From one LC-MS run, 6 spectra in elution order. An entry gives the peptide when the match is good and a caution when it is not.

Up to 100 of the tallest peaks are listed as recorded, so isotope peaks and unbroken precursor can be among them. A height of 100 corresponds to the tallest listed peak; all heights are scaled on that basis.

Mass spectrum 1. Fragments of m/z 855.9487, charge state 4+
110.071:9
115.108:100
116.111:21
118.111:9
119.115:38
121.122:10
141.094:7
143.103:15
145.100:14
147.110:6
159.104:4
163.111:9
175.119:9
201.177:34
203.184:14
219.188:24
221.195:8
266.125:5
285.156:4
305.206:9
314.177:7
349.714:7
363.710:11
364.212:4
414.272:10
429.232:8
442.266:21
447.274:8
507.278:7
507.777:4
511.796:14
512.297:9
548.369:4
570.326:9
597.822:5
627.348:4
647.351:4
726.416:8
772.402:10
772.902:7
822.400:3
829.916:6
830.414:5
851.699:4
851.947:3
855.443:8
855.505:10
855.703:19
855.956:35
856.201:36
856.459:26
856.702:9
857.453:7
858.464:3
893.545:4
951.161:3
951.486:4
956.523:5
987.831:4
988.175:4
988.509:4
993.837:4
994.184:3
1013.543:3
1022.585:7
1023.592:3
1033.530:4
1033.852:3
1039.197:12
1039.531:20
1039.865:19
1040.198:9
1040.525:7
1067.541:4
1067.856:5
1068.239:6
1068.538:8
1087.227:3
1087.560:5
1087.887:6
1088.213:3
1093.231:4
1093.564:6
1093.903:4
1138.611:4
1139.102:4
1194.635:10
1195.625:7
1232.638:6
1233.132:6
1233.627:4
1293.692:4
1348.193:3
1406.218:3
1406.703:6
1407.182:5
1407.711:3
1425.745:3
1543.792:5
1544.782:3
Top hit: [iTRAQ8plex]-HQGVMVGMGQK[iTRAQ8plex]DSYVGDEAQSK[iTRAQ8plex]R isolated at M+1
Match confidence: 0.99
Observed mass: 3419.766 Da (M+1 peak)
Order not fixed by the main ion series: G9-K11, S13-Y14, G16-D17, A19-S21
What each peak is: imm(H) 110.071 | reporter ion 115.108 | reporter ion 116.111 | reporter ion 118.111 | reporter ion 119.115 | reporter ion 121.122 | y1 175.119 | int. QGV 285.156 | b3++ 314.177 | b4++ 363.710 | b4++ isotope 364.212 | a1 414.272 | b5++ 429.232 | b1 442.266 | y5++ 447.274 | b7++ 507.278 | b7++ isotope 507.777 | y6++ 511.796 | y6++ isotope 512.297 | b2 570.326 | y8++ 597.822 | b3 627.348 | y9++ 647.351 | b4 726.416 | y11++ 772.402 | y11++ isotope 772.902 | y12++ 829.916 | y12++ isotope 830.414 | prec++++ 855.703 | prec++++ isotope 855.956 | prec++++ 2nd isotope 856.201 | prec++++ 3rd isotope 856.459 | y5 893.545 | b6 956.523 | b7 1013.543 | y6 1022.585 | y6 isotope 1023.592 | y15++ 1138.611 | y8 1194.635 | y17++ 1232.638 | y17++ isotope 1233.132 | y17++ 2nd isotope 1233.627 | y9 1293.692 | b21++ 1407.182 | y21++ 1425.745 | y11 1543.792 | y11 isotope 1544.782

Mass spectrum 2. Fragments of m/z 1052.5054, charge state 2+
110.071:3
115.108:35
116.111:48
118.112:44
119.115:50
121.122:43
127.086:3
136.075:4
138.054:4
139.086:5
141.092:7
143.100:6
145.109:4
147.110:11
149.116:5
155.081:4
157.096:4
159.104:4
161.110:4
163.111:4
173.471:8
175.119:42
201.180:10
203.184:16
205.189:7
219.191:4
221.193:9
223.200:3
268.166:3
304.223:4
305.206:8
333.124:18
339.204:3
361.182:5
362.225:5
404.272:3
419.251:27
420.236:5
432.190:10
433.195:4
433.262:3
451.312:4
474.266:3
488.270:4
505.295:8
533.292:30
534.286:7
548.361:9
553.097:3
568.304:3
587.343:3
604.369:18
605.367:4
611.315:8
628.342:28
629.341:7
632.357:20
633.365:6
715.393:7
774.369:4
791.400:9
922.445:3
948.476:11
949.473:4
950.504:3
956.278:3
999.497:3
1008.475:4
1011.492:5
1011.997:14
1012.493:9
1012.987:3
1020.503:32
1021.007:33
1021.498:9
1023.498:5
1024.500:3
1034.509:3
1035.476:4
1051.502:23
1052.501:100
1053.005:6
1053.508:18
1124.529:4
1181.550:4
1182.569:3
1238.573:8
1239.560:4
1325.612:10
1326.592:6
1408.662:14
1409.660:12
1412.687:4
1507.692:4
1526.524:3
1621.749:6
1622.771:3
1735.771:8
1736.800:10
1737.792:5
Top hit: [iTRAQ8plex]-NNVM[Oxidation]SGGTTMYPGIADR
Match confidence: 0.99
Observed mass: 2102.996 Da
Order not fixed by the main ion series: P12-G13, A15-D16
What each peak is: reporter ion 115.108 | reporter ion 116.111 | reporter ion 118.112 | reporter ion 119.115 | reporter ion 121.122 | imm(Y) 136.075 | y1 175.119 | int. PGI 268.166 | int. PGIA 339.204 | y3 361.182 | b1 419.251 | y4 474.266 | a2 505.295 | b2 533.292 | a3 604.369 | a3 isotope 605.367 | y6-NH3 611.315 | y6 628.342 | y6 isotope 629.341 | b3 632.357 | b3 isotope 633.365 | y7-NH3 774.369 | y7 791.400 | y8 922.445 | prec-CH4SO++ 1020.503 | prec-CH4SO++ isotope 1021.007 | y9 1023.498 | y9 isotope 1024.500 | prec++ 1052.501 | prec++ isotope 1053.005 | y10 1124.529 | y11 1181.550 | b9 1182.569 | y12 1238.573 | y13 1325.612 | y16-CH4SO 1621.749

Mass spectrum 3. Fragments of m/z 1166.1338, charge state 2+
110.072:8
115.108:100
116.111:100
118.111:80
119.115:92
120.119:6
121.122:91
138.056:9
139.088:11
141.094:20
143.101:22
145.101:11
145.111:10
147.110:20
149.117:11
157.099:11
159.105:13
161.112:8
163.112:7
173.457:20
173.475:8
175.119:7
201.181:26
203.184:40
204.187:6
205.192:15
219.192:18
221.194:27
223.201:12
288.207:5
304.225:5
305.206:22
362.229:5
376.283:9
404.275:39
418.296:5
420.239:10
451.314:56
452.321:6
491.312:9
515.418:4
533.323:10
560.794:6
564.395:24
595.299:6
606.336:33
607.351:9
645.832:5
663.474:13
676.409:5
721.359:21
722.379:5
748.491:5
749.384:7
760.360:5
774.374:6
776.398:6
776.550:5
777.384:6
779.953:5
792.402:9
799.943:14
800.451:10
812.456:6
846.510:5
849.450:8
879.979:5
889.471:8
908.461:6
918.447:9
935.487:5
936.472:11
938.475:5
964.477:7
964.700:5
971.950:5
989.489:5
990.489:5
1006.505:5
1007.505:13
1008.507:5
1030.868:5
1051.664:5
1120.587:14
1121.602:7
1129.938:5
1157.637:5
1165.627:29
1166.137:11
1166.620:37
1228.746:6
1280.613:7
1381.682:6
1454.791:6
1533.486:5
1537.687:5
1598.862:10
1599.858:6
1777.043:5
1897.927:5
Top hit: [iTRAQ8plex]-VSN[Deamidated]DAGSALC[Carbamidomethyl]TSSIVIK[iTRAQ8plex]
Match confidence: 0.99
Observed mass: 2330.253 Da
Order not fixed by the main ion series: G6-S7
What each peak is: reporter ion 115.108 | reporter ion 116.111 | reporter ion 118.111 | reporter ion 119.115 | reporter ion 120.119 | reporter ion 121.122 | a1 376.283 | b1 404.275 | y1 451.314 | y1 isotope 452.321 | b2 491.312 | y2 564.395 | b3 606.336 | y3 663.474 | b4 721.359 | y4 776.550 | b5 792.402 | a7 908.461 | b7-H2O 918.447 | b7 936.472 | b8-H2O 989.489 | b8-H2O isotope 990.489 | b8 1007.505 | b8 isotope 1008.507 | y7 1051.664 | b9 1120.587 | prec-NH3++ 1157.637 | prec++ 1166.137 | b10 1280.613 | b11 1381.682 | b13-H2O 1537.687

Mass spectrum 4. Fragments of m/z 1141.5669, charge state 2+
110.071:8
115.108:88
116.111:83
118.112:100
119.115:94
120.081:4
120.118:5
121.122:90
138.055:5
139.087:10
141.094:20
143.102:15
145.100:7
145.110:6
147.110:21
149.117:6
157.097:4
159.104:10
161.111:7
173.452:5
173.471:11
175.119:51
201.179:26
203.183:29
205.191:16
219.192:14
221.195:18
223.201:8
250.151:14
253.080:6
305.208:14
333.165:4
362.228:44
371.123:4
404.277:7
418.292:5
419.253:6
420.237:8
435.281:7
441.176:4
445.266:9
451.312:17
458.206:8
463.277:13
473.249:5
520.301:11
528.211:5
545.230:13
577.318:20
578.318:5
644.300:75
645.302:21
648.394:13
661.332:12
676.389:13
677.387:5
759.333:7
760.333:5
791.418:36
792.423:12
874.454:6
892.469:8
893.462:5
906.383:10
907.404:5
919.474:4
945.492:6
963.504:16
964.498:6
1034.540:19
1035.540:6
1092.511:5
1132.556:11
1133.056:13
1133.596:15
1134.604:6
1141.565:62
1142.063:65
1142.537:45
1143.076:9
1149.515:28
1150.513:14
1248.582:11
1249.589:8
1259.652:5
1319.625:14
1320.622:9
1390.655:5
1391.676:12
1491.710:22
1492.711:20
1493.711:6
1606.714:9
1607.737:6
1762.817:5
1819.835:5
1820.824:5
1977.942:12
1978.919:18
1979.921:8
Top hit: [iTRAQ8plex]-GTGGVDTAAVGSVFDVSN[Ammonia-loss]ADR
Match confidence: 0.70
Other candidates: none of these (prob. 0.30)
Observed mass: 2281.119 Da
What each peak is: reporter ion 115.108 | reporter ion 116.111 | reporter ion 118.112 | reporter ion 119.115 | reporter ion 120.118 | reporter ion 121.122 | int. GV 157.097 | y1 175.119 | b1 362.228 | a2 435.281 | y4-NH3 441.176 | b2-H2O 445.266 | y4 458.206 | b2 463.277 | b3 520.301 | y5-NH3 528.211 | y5 545.230 | b4 577.318 | b4 isotope 578.318 | y6 644.300 | y6 isotope 645.302 | a5 648.394 | b5 676.389 | b5 isotope 677.387 | y7 759.333 | y7 isotope 760.333 | b6 791.418 | b6 isotope 792.423 | b7-H2O 874.454 | b7 892.469 | y8 906.383 | b8-H2O 945.492 | b8 963.504 | b9 1034.540 | b9 isotope 1035.540 | y10 1092.511 | prec-H2O++ 1132.556 | prec-H2O++ isotope 1133.056 | b10 1133.596 | b10 isotope 1134.604 | prec++ 1141.565 | prec++ isotope 1142.063 | y11 1149.515 | y11 isotope 1150.513 | y12 1248.582 | y12 isotope 1249.589 | b12-H2O 1259.652 | y13 1319.625 | y13 isotope 1320.622 | y14 1390.655 | y15 1491.710 | y15 isotope 1492.711 | y15 2nd isotope 1493.711 | y16 1606.714 | y18 1762.817 | y19 1819.835 | y19 isotope 1820.824

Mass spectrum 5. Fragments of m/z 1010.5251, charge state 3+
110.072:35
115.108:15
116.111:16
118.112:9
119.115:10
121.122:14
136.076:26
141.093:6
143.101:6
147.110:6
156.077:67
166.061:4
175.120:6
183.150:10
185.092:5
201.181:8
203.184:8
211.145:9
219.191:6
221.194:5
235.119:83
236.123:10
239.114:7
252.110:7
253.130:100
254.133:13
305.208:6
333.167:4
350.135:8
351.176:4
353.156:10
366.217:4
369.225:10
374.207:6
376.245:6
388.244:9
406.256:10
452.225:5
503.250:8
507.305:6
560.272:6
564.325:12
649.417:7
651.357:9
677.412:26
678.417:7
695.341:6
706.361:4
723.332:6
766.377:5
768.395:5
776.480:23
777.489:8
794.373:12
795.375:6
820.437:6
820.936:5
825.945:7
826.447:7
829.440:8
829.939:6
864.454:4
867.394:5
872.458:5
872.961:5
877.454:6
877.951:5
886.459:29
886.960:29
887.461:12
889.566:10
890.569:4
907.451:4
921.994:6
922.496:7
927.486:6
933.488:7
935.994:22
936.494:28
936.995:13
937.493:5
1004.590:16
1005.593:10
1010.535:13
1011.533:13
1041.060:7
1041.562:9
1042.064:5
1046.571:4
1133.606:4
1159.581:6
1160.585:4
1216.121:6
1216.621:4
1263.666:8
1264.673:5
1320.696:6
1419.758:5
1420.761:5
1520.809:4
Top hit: [iTRAQ8plex]-TTGIVLDSGDGVTHNVPIYEGYALPH
Match confidence: 0.99
Observed mass: 3028.553 Da
Order not fixed by the main ion series: S8-D10, P17-I18, Y19-A23
What each peak is: imm(H) 110.072 | reporter ion 115.108 | reporter ion 116.111 | reporter ion 118.112 | reporter ion 119.115 | reporter ion 121.122 | imm(Y) 136.076 | y1 156.077 | int. PI-CO 183.150 | int. PI 211.145 | y2-H2O 235.119 | y2-H2O isotope 236.123 | int. TH 239.114 | int. HN 252.110 | y2 253.130 | y2 isotope 254.133 | int. YEG 350.135 | int. HNV 351.176 | int. THN 353.156 | y3 366.217 | int. PIY 374.207 | b1 406.256 | int. VTHN 452.225 | int. PIYE 503.250 | b2 507.305 | int. PIYEG 560.272 | b3 564.325 | a4 649.417 | b4 677.412 | b4 isotope 678.417 | int. PIYEGY 723.332 | b5 776.480 | b5 isotope 777.489 | b14-H2O++ 820.437 | b14-H2O++ isotope 820.936 | b14++ 829.440 | b14++ isotope 829.939 | b15-H2O++ 877.454 | b15-H2O++ isotope 877.951 | b15++ 886.459 | b15++ isotope 886.960 | b15++ 2nd isotope 887.461 | b6 889.566 | b6 isotope 890.569 | b16-NH3++ 927.486 | b16++ 935.994 | b16++ isotope 936.494 | b16++ 2nd isotope 936.995 | b16++ 3rd isotope 937.493 | b7 1004.590 | b7 isotope 1005.593 | b18++ 1041.060 | b18++ isotope 1041.562 | b18++ 2nd isotope 1042.064 | y10 1159.581 | y10 isotope 1160.585 | b10 1263.666 | b10 isotope 1264.673 | b11 1320.696 | b12 1419.758 | b12 isotope 1420.761 | b13 1520.809

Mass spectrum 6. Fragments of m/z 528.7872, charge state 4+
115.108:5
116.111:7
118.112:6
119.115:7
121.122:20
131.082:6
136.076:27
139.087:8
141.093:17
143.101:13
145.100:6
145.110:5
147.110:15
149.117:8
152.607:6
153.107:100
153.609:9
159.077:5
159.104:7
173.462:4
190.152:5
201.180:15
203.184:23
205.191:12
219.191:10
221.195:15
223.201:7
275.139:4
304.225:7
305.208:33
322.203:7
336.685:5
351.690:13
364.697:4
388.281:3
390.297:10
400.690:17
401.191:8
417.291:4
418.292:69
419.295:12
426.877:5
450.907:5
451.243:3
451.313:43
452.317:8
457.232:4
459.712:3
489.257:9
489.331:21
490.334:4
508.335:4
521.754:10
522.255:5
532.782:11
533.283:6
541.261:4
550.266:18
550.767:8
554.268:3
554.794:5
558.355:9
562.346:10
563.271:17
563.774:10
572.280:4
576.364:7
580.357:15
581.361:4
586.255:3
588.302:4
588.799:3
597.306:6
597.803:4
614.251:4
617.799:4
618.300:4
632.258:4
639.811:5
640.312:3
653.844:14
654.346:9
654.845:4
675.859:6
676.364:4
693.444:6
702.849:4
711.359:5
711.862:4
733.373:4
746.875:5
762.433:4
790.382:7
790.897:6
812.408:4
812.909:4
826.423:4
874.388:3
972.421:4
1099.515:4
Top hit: not identified
Observed mass: 2111.120 Da

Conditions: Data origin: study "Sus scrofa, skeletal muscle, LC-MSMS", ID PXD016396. The sample was taken from Sus scrofa domesticus. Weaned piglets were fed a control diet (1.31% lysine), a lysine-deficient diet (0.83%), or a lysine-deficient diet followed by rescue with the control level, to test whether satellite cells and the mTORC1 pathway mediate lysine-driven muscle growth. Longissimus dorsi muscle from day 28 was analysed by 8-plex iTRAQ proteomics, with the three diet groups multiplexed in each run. Enzyme: trypsin. The measurements used Orbitrap Fusion as the mass spectrometer and HCD for fragmentation.